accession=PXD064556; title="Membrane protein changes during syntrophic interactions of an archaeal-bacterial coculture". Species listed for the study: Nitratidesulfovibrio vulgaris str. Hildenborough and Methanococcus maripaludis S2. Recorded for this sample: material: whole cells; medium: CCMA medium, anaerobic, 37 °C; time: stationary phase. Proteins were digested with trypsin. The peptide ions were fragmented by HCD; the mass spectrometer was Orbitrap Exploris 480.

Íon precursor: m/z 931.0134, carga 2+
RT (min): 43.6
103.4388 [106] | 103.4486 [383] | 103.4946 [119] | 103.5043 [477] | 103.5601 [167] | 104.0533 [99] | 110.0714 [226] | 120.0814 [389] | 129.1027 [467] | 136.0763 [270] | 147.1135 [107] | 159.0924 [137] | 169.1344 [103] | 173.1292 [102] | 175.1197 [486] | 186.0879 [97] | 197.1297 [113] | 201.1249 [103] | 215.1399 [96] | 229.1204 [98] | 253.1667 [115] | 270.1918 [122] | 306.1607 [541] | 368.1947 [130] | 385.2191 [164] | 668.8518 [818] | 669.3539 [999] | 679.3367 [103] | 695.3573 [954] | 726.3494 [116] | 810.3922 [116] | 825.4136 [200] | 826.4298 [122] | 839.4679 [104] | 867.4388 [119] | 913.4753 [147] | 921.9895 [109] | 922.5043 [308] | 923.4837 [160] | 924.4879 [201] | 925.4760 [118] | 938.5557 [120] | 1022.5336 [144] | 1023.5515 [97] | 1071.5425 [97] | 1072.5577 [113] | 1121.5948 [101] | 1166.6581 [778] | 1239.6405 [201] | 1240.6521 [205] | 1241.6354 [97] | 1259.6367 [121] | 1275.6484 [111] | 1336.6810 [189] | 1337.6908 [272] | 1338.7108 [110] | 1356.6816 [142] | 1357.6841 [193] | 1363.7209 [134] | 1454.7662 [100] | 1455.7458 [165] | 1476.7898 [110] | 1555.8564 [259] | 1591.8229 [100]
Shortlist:
1. LRDIGGQVVIDFIEMR (99%)
PTMs: none | Elemental formula: C82H137N23O24S | Theoretical neutral mass: 1859.9928 Da | Precursor error: +10.5 ppm | Explained intensity: 40% | Protein: Ribonuclease G (DVU_3055, Q726Q1) | Taxon: Nitratidesulfovibrio vulgaris
Matched peaks: {"104.0533": "imm. M", "120.0814": "imm. F", "175.1197": "y1", "253.1667": "b2-17", "270.1918": "b2", "306.1607": "y2", "368.1947": "b3-17", "385.2191": "b3", "695.3573": "y5", "810.3922": "y6", "839.4679": "b8", "921.9895": "precursor-18(2+)", "922.5043": "precursor-17(2+)", "923.4837": "y7", "938.5557": "b9", "1022.5336": "y8", "1121.5948": "y9", "1166.6581": "b11", "1363.7209": "y12", "1476.7898": "y13", "1555.8564": "b14", "1591.8229": "y14"}